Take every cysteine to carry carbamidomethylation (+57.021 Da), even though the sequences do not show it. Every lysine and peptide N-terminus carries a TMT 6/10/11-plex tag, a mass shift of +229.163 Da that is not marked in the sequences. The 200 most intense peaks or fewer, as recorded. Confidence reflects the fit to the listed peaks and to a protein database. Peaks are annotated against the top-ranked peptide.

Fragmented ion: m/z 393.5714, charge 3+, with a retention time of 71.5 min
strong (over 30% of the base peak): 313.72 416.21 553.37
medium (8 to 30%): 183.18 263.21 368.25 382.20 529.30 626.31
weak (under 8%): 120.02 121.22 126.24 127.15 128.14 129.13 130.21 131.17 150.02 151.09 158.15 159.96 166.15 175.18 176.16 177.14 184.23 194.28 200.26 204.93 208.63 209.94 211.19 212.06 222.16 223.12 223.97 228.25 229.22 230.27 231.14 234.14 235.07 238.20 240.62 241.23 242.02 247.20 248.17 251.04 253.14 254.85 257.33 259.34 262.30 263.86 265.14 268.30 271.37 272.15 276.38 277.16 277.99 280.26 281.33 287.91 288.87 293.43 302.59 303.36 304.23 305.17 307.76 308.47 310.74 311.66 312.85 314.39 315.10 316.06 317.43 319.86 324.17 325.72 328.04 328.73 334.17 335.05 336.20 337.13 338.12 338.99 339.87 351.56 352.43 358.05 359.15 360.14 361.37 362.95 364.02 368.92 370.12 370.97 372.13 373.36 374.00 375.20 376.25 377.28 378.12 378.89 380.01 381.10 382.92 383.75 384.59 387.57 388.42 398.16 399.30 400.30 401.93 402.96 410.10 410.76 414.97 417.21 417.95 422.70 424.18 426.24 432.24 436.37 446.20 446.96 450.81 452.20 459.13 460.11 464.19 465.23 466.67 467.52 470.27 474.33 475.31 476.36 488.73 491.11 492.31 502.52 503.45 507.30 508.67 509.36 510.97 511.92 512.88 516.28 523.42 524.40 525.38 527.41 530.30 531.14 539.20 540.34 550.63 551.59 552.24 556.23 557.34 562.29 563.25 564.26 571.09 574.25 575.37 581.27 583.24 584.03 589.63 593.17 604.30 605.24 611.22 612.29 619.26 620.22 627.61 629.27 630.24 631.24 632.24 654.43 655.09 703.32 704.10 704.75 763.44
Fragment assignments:
ion	m/z
y1	175.18
y5	529.30
y6	626.31
y6(2+)	313.72
b2	553.37
b2(2+)	277.16
b3(2+)	325.72
b6(2+)	446.20
a2	525.38
y7(2+) or b4(2+)	382.20
y4 or b1	416.21
y5+i	530.30
Top hit: WHPLGALR (confident)
Modified residues: only the fixed ones
Mass error: +0.1 ppm
Matched intensity: 66%
Bond coverage: 4 of 7
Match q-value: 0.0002
Protein: Major facilitator superfamily (MFS) profile domain-containing protein (PAPYR_1309, A0ABQ8USL7)
Position in protein: 469-476
Taxon: Paratrimastix pyriformis
Observed mass: 1177.692 Da

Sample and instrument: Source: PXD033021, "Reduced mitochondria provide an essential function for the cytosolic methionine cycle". The origin of the sample is Paratrimastix pyriformis. Conditions of this sample: material: cells; tmt channels: differential centrifugation subcellular fractions (LOPIT). Protein cleavage by trypsin. Mass spectrometer Orbitrap Fusion, fragmentation CID. Fragment m/z values are accurate only to about 0.5.